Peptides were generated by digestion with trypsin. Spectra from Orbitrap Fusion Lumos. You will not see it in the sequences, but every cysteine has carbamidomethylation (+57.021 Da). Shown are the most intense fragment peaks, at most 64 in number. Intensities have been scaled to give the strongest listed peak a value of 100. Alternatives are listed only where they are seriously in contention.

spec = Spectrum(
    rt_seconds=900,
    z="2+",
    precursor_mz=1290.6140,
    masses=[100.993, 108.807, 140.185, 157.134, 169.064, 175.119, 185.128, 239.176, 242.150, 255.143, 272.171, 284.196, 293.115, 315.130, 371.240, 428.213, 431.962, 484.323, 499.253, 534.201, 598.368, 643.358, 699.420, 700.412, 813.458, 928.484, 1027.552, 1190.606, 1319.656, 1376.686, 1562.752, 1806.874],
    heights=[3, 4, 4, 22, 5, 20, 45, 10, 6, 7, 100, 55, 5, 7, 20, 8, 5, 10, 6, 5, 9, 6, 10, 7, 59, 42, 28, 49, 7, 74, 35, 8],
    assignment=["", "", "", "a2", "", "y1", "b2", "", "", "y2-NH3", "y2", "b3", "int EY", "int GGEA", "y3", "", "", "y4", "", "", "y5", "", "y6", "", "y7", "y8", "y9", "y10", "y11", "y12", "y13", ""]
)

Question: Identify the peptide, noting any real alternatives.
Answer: ALVIGGEACM(+15.99)WGEYVDNTNLVPR (99%)

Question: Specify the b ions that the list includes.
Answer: b2 and b3.